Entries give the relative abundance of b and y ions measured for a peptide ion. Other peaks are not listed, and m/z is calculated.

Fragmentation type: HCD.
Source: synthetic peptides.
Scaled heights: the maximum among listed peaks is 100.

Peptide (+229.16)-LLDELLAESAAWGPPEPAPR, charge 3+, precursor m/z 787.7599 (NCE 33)
175.119 2 y1
272.172 17 y2
333.682 5 y6++
343.254 2 b1
382.208 51 y7++
440.262 41 y4
456.338 2 b2
503.759 2 y9++
569.304 3 y5
571.365 9 b3
666.357 14 y6
700.408 20 b4
763.410 87 y7
813.492 67 b5
820.431 100 y8
926.576 53 b6
997.613 22 b7
1006.510 36 y9
1077.548 19 y10
1126.656 13 b8
1148.585 5 y11
1213.688 5 b9
1235.617 5 y12
1284.725 5 b10
1355.762 17 b11
1364.659 2 y13
1598.863 3 b13

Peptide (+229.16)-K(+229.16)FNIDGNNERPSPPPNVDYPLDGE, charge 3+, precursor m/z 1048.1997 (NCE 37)
148.060 7 y1
205.082 8 y2
294.218 2 b1++
320.109 10 y3
367.752 2 b2++
424.773 12 b3++
433.193 7 y4
481.315 4 b4++
530.246 74 y5
538.829 34 b5++
567.340 2 b6++
587.428 18 b1
624.361 5 b7++
681.383 4 b8++
693.309 10 y6
734.497 4 b2
745.904 9 b9++
823.954 15 b10++
848.539 7 b3
872.481 4 b11++
915.997 17 b12++
964.523 3 b13++
1013.050 4 b14++
1076.651 34 b5
1118.597 22 b16++
1168.132 4 b17++
1215.553 2 y11
1225.645 100 b18++
1247.715 2 b7
1307.177 10 b19++
1312.606 2 y12
1361.758 2 b8
1490.800 3 b9

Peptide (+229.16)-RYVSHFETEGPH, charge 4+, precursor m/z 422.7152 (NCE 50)
156.077 100 y1
193.639 30 b1++
253.130 20 y2
275.171 12 b2++
310.151 15 y3
324.705 7 b3++
368.221 16 b4++
386.271 17 b1
436.751 19 b5++
439.194 1 y4
549.335 6 b2
574.806 2 b7++
648.403 4 b3
735.435 15 b4
872.494 1 b5

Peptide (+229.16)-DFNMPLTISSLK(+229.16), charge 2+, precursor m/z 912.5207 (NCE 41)
345.197 56 b1
376.276 38 y1
489.360 13 y2
492.266 30 b2
576.392 16 y3
606.308 100 b3
663.424 27 y4
737.349 41 b4
776.508 10 y5
834.402 7 b5
877.556 10 y6
947.486 9 b6
990.640 3 y7
1048.533 7 b7
1087.692 14 y8
1161.618 2 b8
1218.733 2 y9
1248.650 1 b9

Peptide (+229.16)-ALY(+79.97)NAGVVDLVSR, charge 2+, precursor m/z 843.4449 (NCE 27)
175.119 18 y1
262.151 16 y2
301.207 46 b1
361.219 9 y3
414.291 19 b2
474.303 100 y4
589.330 13 y5
657.321 10 b3
688.399 12 y6
771.364 11 b4
899.423 8 b6
915.526 8 y9
998.491 16 b7
1029.569 7 y10
1097.559 16 b8
1212.586 66 b9
1272.598 12 y11
1325.670 6 b10
1385.682 22 y12
1424.739 13 b11

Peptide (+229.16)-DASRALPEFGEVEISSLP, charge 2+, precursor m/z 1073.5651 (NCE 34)
116.071 9 y1
229.155 3 y2
345.197 8 b1
608.830 2 b9++
637.341 4 b10++
659.367 2 b4
701.862 30 b11++
730.405 3 b5
751.396 25 b12++
815.917 100 b13++
843.489 10 b6
872.459 34 b14++
901.470 2 y17++
915.975 24 b15++
959.491 16 b16++
1016.033 5 b17++
1069.584 3 b8
1216.652 2 b9
1402.716 4 b11
1501.785 1 b12
1630.827 5 b13
1743.911 1 b14

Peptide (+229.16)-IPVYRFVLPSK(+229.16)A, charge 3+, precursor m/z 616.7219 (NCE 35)
316.202 10 y4++
343.254 54 b1
372.744 2 y5++
429.774 15 b5++
447.313 3 y2
503.308 3 b6++
534.345 6 y3
539.375 10 b3
552.842 6 b7++
609.384 9 b8++
631.398 50 y4
701.426 2 b10++
702.439 3 b4
704.929 1 y10++
744.482 11 y5
753.456 100 y11++
843.550 4 y6
990.619 6 y7
1217.761 2 b8

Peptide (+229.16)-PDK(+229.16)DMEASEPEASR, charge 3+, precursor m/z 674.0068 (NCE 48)
175.119 100 y1
262.151 14 y2
280.145 2 y5++
333.188 62 y3
400.258 4 b3++
442.250 57 b2
457.771 80 b4++
462.231 6 y4
523.291 17 b5++
559.283 88 y5
587.813 37 b6++
623.331 16 b7++
666.847 7 b8++
688.326 4 y6
731.368 5 b9++
775.358 7 y7
846.395 16 y8
847.399 7 y13++
914.535 2 b4
975.438 4 y9
1106.478 17 y10
1174.618 2 b6
1221.505 2 y11

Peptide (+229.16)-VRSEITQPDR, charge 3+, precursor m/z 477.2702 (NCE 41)
175.119 100 y1
194.103 4 y3++
243.174 14 b2++
286.690 6 b3++
290.146 4 y2
329.239 9 b1
351.211 36 b4++
387.199 33 y3
407.753 8 b5++
458.277 14 b6++
485.340 1 b2
515.257 7 y4
522.306 18 b7++
551.286 2 y9++
616.305 30 y5
628.346 11 b9++
701.414 7 b4
729.389 10 y6
814.498 2 b5
858.432 5 y7
915.546 5 b6
945.464 8 y8
1043.605 1 b7
1101.565 2 y9

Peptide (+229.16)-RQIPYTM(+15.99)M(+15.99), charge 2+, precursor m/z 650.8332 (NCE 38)
166.053 57 y1
313.089 32 y2
362.737 31 b4++
386.271 32 b1
414.136 15 y3
444.269 54 b5++
494.793 100 b6++
514.330 44 b2
568.310 24 b7++
627.414 75 b3
674.252 13 y5
887.530 35 b5
988.578 26 b6

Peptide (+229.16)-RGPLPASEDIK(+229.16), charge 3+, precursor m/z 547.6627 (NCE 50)
193.639 28 b1++
222.150 26 b2++
270.676 25 b3++
327.218 18 b4++
375.745 30 b5++
376.276 100 y1
386.271 32 b1
411.263 12 b6++
443.293 8 b2
454.779 4 b7++
489.360 66 y2
519.301 3 b8++
540.346 18 b3
576.814 7 b9++
604.387 22 y3
653.430 29 b4
733.429 8 y4
750.482 3 b5
820.461 9 y5
891.498 10 y6
1037.594 4 b8
1152.621 13 b9

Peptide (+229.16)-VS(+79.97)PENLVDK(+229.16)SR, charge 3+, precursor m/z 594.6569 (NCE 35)
175.119 28 y1
262.151 7 y2
310.208 92 y3++
329.239 27 b1
367.722 8 y4++
417.256 7 y5++
473.798 9 y6++
496.237 17 b2
530.819 33 y7++
619.409 13 y3
643.867 100 y9++
722.332 7 b4
734.436 9 y4
804.426 3 b10++
833.504 7 y5
836.375 10 b5
946.588 3 y6
1060.631 2 y7
1163.555 2 b8

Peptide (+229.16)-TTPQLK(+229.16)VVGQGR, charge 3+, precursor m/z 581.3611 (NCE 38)
175.119 53 y1
232.140 12 y2
331.218 57 b1
360.199 7 y3
417.220 38 y4
432.266 81 b2
486.811 14 y7++
516.289 31 y5
529.318 6 b3
543.353 14 y8++
564.363 100 b6++
607.383 5 y9++
613.897 58 b7++
615.357 26 y6
655.909 82 y10++
657.377 24 b4
663.431 32 b8++
691.942 12 b9++
706.433 26 y11++
755.971 10 b10++
770.461 12 b5
784.482 30 b11++
972.615 9 y7
1085.699 2 y8
1310.811 3 y10

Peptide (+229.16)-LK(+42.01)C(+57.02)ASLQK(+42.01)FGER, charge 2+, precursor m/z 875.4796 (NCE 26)
175.119 78 y1
304.162 3 y2
343.254 100 b1
361.183 22 y3
508.251 23 y4
513.360 79 b2
621.858 29 b8++
673.390 33 b3
678.357 15 y5
704.356 7 y11++
744.428 25 b4
806.416 15 y6
831.460 33 b5
919.500 13 y7
944.544 25 b6
1006.532 31 y8
1072.602 36 b7
1077.569 25 y9
1237.599 49 y10
1242.708 33 b8
1389.776 11 b9
1407.705 41 y11
1575.840 13 b11